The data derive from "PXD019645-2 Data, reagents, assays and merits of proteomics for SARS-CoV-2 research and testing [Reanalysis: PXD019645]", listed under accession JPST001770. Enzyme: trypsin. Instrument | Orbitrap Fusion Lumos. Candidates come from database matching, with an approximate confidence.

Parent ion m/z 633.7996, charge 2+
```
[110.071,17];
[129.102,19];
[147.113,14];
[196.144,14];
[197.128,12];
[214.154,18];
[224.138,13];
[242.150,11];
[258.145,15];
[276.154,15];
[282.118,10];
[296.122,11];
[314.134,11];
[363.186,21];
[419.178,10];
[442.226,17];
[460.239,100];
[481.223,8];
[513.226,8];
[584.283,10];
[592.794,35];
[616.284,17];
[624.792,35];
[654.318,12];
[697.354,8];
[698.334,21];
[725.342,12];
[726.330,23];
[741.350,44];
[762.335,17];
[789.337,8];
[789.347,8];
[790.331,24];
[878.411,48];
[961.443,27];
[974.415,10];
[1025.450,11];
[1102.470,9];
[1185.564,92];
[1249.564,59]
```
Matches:
- QLM(+15.99)HSGHPSEK, 0.99
Modified residues: oxidation on M3
Elemental formula: C52H83N17O18S
Calculated mass: 1265.5823 Da
Precursor mass error: +1.9 ppm
Labelled peaks: 460.239 is y4; 878.411 is y8; 741.350 is y7; 624.792 is precursor-18^2; 961.443 is y9-64; 790.331 is b7-17; 363.186 is y3; 129.102 is y1-18; 214.154 is a2; 442.226 is y4-18; 110.071 is Imm-H; 258.145 is y2-18; 276.154 is y2; 147.113 is y1; 224.138 is b2-18; 654.318 is y6; 242.150 is b2; 1025.450 is y9; 314.134 is internal PSE; 296.122 is internal PSE-18; 419.178 is internal HSGH; 282.118 is internal HSG; 974.415 is b9-17; 1102.470 is b10-18; 789.347 is b7-18; 513.226 is y9^2; 481.223 is y9-64^2